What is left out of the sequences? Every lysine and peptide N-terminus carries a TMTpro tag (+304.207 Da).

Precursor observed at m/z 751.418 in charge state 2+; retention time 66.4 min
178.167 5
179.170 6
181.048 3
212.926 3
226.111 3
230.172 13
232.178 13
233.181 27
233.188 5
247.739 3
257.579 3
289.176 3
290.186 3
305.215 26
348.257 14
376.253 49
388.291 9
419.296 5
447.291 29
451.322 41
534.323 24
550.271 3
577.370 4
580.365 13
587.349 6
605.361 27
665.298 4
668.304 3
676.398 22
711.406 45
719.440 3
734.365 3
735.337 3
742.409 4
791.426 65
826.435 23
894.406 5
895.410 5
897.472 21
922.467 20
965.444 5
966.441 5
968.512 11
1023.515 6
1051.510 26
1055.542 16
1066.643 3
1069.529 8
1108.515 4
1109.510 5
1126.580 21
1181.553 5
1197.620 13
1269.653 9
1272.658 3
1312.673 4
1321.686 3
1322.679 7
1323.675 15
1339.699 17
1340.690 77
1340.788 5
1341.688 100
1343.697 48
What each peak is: 451.322 (y1), 580.365 (y2), 711.406 (y3), 826.435 (y4), 897.472 (y5), 968.512 (y6), 1055.542 (y7), 1126.580 (y8), 376.253 (b1), 447.291 (b2), 534.323 (b3), 605.361 (b4), 676.398 (b5), 791.426 (b6), 922.467 (b7), 1051.510 (b8), 587.349 (b4-H2O), 348.257 (a1), 419.296 (a2), 577.370 (a4), 1023.515 (a8), 742.409 (p-H2O(2+)), 305.215 (whole tag)
First choice: AASAADMEK
ID confidence: 99%
Share of listed intensity explained: 53% | Cleavages seen: 8 of 8 | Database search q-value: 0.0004 | Protein: Brain-enriched guanylate kinase-associated (Begain, F8WIG2) | Protein positions: 14-22 | Neutral mass: 1500.821 Da | Order taken from the database: none

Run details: Sample origin: Mus musculus. Sample details: run type: fraction series; material: hippocampus; fraction: 34. Cleaved with trypsin. Spectra were acquired by HCD fragmentation; the instrument was Orbitrap Exploris 480.